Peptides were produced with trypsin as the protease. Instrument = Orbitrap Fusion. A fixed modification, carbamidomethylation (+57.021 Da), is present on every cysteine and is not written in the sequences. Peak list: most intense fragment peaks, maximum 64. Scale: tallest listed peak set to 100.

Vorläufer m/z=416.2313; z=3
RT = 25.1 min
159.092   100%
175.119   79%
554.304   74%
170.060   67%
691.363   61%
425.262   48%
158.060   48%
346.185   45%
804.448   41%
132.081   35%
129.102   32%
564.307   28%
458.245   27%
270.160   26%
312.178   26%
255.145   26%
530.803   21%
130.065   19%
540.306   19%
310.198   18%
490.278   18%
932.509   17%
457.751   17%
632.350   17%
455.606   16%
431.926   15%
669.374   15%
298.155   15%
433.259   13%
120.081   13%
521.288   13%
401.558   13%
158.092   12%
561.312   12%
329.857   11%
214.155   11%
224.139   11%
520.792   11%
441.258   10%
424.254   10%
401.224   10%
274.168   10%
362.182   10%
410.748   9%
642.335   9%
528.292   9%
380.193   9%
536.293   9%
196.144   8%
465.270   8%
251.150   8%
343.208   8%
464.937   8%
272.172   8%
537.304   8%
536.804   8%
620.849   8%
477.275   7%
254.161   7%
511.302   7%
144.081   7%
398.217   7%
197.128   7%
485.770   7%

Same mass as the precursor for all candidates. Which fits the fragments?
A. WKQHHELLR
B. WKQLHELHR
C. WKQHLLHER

B, i.e. WKQLHELHR. b and y ions with a match: 5 for A, 10 for B and 6 for C.

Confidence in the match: confident
Peak assignments: 158.09 b2^2+, 159.09 immonium W, 175.12 y1, 251.15 internal LH, 298.16 b2-NH3, 312.18 y2, 346.19 y5^2+, 362.18 internal LHE-H2O, 380.19 internal LHE, 425.26 y3, 457.75 y7-H2O^2+, 458.25 y7-NH3^2+, 530.80 y8^2+, 536.29 y4-H2O, 554.30 y4, 691.36 y5, 804.45 y6, 932.51 y7